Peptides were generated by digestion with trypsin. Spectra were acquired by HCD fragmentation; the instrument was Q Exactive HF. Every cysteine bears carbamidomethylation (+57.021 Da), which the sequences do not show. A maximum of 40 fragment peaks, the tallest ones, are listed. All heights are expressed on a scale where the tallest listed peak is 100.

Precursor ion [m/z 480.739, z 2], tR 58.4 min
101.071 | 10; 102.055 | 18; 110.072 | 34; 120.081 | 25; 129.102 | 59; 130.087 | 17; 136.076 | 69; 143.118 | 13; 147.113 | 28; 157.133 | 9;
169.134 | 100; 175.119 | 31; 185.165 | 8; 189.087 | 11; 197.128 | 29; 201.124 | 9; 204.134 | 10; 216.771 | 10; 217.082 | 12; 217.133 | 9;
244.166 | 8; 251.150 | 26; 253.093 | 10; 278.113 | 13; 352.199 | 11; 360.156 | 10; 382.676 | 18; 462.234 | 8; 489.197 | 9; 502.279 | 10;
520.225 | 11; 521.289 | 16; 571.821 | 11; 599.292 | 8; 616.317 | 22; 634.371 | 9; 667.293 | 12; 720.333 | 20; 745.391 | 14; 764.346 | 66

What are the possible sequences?
PVPFDEEK
How sure: 98%

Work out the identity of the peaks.
  147.113 y1
  520.225 y4
  667.293 y5
  764.346 y6
  382.676 y6^2+
  197.128 b2
  129.102 y1-18
  130.087 y1-17
  169.134 a2
  360.156 int. PFD
  489.197 int. PFDE
  102.055 Imm-E
  120.081 Imm-F

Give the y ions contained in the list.
y1, y4, y5 and y6.

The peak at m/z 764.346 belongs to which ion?
Peak m/z 764.346 -> y6: the last 6 residues (PFDEEK), charge 1+.

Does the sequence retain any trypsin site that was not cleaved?
There are none.

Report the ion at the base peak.
For m/z 169.134, the assignment is a2: the first 2 residues (PV), charge 1+, minus CO.